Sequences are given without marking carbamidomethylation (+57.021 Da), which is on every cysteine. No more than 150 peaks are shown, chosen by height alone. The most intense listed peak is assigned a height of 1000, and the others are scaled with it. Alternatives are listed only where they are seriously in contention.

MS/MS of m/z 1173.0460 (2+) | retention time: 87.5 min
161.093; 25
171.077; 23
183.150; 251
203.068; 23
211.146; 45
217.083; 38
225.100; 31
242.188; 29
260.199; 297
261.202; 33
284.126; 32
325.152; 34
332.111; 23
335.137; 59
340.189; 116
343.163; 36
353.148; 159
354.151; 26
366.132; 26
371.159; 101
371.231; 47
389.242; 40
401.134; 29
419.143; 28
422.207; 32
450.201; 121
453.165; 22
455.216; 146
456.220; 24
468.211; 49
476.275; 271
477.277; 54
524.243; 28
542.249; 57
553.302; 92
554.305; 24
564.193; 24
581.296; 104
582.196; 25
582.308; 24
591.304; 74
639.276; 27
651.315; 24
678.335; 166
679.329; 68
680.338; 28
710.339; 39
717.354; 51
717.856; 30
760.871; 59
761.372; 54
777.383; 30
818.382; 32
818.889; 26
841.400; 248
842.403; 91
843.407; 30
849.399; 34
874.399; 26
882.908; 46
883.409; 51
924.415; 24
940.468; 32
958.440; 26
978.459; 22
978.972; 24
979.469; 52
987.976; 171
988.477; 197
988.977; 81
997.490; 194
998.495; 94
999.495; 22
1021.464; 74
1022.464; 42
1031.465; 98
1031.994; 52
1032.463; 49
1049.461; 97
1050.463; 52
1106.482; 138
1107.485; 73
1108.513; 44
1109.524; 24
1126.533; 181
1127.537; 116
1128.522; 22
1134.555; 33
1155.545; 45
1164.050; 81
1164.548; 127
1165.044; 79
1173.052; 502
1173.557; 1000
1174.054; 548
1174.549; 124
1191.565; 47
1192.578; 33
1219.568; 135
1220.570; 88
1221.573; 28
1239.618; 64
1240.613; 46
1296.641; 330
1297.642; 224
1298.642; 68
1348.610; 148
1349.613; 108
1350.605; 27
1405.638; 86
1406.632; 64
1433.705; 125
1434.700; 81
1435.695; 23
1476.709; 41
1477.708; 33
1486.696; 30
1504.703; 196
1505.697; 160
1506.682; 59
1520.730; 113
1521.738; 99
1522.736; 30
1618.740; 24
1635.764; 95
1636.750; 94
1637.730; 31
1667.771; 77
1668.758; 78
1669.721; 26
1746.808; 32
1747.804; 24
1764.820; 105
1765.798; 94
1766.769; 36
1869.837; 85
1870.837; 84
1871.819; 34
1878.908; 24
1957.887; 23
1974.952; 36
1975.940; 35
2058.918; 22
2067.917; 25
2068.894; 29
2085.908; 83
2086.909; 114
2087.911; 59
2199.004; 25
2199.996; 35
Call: [Gln->pyro-Glu]-QATSPIEDSHGIEGVYSDSEIK [0.99]
Modified residues: cyclisation to pyroglutamate on the N-terminus; Elemental formula: C100H153N25O40; Intensity explained: 87%; Cleavages seen: 19 of 21; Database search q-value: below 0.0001; Residues whose order the peaks leave open: Q1-T3
Explained peaks:
260.199	y(2) +IK
389.242	y(3) +E
476.275	y(4) +S
591.304	y(5) +D
678.335	y(6) +S
841.400	y(7) +Y
940.468	y(8) +V
997.490	y(9) +G
1126.533	y(10) +E
1239.618	y(11) +I
1296.641	y(12) +G
1433.705	y(13) +H
717.354	y(13)^2
1520.730	y(14) +S
760.871	y(14)^2
1635.764	y(15) +D
818.382	y(15)^2
1764.820	y(16) +E
882.908	y(16)^2
1974.952	y(18) +PI
987.976	y(18)^2
284.126	b(3) +[Gln->pyro-Glu]-QAT
371.159	b(4) +S
468.211	b(5) +P
581.296	b(6) +I
710.339	b(7) +E
1049.461	b(10) +DSH
1106.482	b(11) +G
1219.568	b(12) +I
1348.610	b(13) +E
1405.638	b(14) +G
1504.703	b(15) +V
1667.771	b(16) +Y
1869.837	b(18) +SD
2085.908	b(20) +SE
2199.004	b(21) +I
242.188	y(2)-H2O
371.231	y(3)-H2O
1618.740	y(15)-NH3
1746.808	y(16)-H2O
874.399	y(16)-NH3^2
353.148	b(4)-H2O
450.201	b(5)-H2O
1486.696	b(15)-H2O
2068.894	b(20)-NH3
343.163	a(4)
553.302	a(6)
1021.464	a(10)
1191.565	a(12)
1476.709	a(15)
1164.050	prec-H2O^2
1164.548	prec-NH3^2
1173.052	prec^2
183.150	int. PI-CO
203.068	int. DS
211.146	int. PI
217.083	int. SE
225.100	int. SH
332.111	int. EDS
340.189	int. PIE
366.132	int. YSD
419.143	int. SDSE
453.165	int. YSDS
455.216	int. PIED
542.249	int. PIEDS
261.202	y(2) M+1
354.151	b(4)-H2O M+1
456.220	int. PIED M+1
477.277	y(4) M+1
554.305	a(6) M+1
717.856	y(13)^2 M+1
761.372	y(14)^2 M+1
818.889	y(15)^2 M+1
842.403	y(7) M+1
843.407	y(7) M+2
883.409	y(16)^2 M+1
988.477	y(18)^2 M+1
988.977	y(18)^2 M+2
998.495	y(9) M+1
999.495	y(9) M+2
1022.464	a(10) M+1
1050.463	b(10) M+1
1107.485	b(11) M+1
1127.537	y(10) M+1
1165.044	prec-NH3^2 M+1
1173.557	prec^2 M+1
1174.054	prec^2 M+2
1174.549	prec^2 M+3
1192.578	a(12) M+1
1220.570	b(12) M+1
1221.573	b(12) M+2
1240.613	y(11) M+1
1297.642	y(12) M+1
1298.642	y(12) M+2
1349.613	b(13) M+1
1350.605	b(13) M+2
1406.632	b(14) M+1
1434.700	y(13) M+1
1435.695	y(13) M+2
1477.708	a(15) M+1
1505.697	b(15) M+1
1521.738	y(14) M+1
1522.736	y(14) M+2
1747.804	y(16)-H2O M+1
1870.837	b(18) M+1
1975.940	y(18) M+1
2086.909	b(20) M+1
2087.911	b(20) M+2
2199.996	b(21) M+1

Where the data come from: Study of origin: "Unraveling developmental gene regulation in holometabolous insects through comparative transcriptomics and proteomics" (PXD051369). In terms of species, the sample is from Bombyx mori. Sample details: material: whole animal; time: egg, freshly laid (white); stage: egg. Proteins were subjected to digestion with trypsin. The measurements used Orbitrap Exploris 480 as the mass spectrometer and HCD for fragmentation.